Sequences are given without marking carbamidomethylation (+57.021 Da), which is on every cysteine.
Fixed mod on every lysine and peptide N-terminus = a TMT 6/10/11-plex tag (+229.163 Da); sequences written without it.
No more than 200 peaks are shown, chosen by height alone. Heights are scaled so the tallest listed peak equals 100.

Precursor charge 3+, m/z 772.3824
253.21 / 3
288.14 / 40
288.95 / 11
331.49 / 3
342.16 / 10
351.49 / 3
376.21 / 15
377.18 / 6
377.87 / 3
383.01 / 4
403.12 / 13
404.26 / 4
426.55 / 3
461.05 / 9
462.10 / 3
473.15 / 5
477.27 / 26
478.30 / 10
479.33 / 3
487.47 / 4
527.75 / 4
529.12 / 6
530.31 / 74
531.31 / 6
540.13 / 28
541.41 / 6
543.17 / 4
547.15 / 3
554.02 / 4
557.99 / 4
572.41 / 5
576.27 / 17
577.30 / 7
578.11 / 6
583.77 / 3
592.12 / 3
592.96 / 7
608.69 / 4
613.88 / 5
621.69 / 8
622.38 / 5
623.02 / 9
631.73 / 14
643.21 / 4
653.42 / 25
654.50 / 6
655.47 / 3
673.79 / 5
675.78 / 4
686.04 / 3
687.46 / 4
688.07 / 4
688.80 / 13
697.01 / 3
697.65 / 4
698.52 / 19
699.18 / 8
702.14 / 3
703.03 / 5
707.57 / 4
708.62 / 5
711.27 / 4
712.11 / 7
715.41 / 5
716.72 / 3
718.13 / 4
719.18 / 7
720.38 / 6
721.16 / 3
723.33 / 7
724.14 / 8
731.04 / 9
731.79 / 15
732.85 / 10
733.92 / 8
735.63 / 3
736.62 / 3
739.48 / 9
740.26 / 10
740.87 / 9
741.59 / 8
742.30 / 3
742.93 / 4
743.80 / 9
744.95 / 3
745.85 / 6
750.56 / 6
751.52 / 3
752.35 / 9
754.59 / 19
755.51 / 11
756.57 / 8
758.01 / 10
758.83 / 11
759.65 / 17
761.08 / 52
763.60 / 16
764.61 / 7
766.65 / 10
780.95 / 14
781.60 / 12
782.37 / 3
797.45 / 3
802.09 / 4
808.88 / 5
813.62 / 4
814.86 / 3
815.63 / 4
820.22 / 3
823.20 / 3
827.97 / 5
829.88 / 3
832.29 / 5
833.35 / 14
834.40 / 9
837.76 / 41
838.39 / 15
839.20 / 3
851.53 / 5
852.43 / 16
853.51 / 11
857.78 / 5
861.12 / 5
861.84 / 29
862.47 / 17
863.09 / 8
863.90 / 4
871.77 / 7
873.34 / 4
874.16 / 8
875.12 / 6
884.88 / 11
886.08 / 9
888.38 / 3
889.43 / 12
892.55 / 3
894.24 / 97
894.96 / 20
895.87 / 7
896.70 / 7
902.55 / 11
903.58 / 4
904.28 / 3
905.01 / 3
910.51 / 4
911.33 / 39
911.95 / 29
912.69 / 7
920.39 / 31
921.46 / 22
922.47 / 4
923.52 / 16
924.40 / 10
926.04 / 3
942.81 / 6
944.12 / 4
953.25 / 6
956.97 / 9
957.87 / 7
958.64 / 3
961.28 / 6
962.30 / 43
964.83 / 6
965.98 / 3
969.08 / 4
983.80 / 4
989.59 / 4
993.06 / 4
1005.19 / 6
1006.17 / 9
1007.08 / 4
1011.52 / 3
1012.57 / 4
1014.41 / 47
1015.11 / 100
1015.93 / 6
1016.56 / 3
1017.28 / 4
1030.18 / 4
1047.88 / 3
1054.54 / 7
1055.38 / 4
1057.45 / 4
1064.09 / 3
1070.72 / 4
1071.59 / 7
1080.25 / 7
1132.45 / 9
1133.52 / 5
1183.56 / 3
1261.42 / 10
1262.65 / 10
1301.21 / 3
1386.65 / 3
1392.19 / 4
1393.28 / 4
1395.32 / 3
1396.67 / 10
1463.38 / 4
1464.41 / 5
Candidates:
  TGPSFNSPDEMAAQLHDLR [99%]
Formula: C96[13C]4H156N27[15N]O33S
Calculated mass: 2314.1215 Da
Precursor error: +1.7 ppm
Cleavages seen: 10 of 18
Precursor neutral mass: 2314.125 Da
Ion assignments: 288.14 -> y2 | 403.12 -> y3 | 404.26 -> y3 iso1 | 540.13 -> y4 | 631.73 -> b10^2 | 653.42 -> y5 | 654.50 -> y5 iso1 | 698.52 -> y12^2 | 758.83 -> b13-18^2 | 766.65 -> parent-18^3 | 833.35 -> b6 | 852.43 -> y7 | 853.51 -> y7 iso1 | 920.39 -> b7 | 921.46 -> b7 iso1 | 923.52 -> y8 | 924.40 -> y8 iso1 | 956.97 -> b16^2 | 1014.41 -> b17^2 | 1054.54 -> y9 | 1055.38 -> y9 iso1 | 1132.45 -> b9 | 1133.52 -> b9 iso1 | 1183.56 -> y10 | 1261.42 -> b10

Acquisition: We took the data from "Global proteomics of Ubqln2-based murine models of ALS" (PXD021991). Species listed for the study: Homo sapiens and Mus musculus. Recorded for this sample: material: hippocampus; tmt channels: Ubqln2 knockout and wild type littermates mixed; method: TMT10-plex SPS-MS3, Orbitrap Fusion; fraction: 2. Digestion protease: trypsin. Fragmentation = CID. Low-resolution MS/MS; allow 0.5 m/z on fragment masses.